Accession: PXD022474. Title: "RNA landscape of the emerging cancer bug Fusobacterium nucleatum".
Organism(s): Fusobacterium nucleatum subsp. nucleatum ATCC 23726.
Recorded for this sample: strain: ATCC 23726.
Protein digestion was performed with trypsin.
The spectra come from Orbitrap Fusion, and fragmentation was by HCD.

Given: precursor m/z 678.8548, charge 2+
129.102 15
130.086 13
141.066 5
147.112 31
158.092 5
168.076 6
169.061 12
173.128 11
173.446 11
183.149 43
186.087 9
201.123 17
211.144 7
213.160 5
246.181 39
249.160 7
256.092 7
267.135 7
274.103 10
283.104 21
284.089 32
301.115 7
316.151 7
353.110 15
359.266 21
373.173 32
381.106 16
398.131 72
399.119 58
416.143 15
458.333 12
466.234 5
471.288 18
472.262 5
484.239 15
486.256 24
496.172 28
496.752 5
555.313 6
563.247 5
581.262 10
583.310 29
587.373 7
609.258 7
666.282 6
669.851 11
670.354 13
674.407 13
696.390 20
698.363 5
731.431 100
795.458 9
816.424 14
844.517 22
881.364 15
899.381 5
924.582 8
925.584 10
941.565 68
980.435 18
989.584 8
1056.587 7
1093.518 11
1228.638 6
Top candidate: QGDDPIGSEVIVK 0.99
Calculated monoisotopic mass: 1355.6933 Da
Mass error: +1.3 ppm
Share of listed intensity explained: 80%
Backbone bonds with an ion: 12 of 12
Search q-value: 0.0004
Protein match: Protein RecA (recA, Q8RFY0)
Precursor neutral mass: 1355.695 Da
Peak identities:
| m/z | ion |
|---|---|
| 731.431 | y7 |
| 398.131 | b4-H2O |
| 941.565 | y9 |
| 399.119 | b4-NH3 |
| 183.149 | internal PI-CO |
| 246.181 | y2 |
| 373.173 | internal GSEV |
| 284.089 | b3-NH3 |
| 147.112 | y1 |
| 583.310 | internal PIGSEV |
| 496.172 | b5-NH3 |
| 844.517 | y8 |
| 283.104 | b3-H2O |
| 359.266 | y3 |
| 980.435 | b10-H2O |
| 471.288 | y9^2 |
| 484.239 | internal PIGSE |
| 129.102 | y1-H2O |
| 881.364 | b9-H2O |
| 416.143 | b4 |
| 674.407 | y6 |
| 130.086 | y1-NH3 |
| 670.354 | parent-H2O^2+i |
| 169.061 | b2-NH3 |
| 458.333 | y4 |
| 669.851 | parent-H2O^2 |
| 1093.518 | b11-H2O |
| 274.103 | internal GSE |
| 186.087 | b2 |
| 301.115 | b3 |
| 316.151 | internal SEV |
| 609.258 | b6-NH3 |
| 256.092 | internal GSE-H2O |
| 1056.587 | y10 |
| 211.144 | internal PI |
| 587.373 | y5 |
| 666.282 | b7-NH3 |
| 168.076 | b2-H2O |
| 1228.638 | y12 |
| 213.160 | internal VI |
| 899.381 | b9 |
| 158.092 | a2 |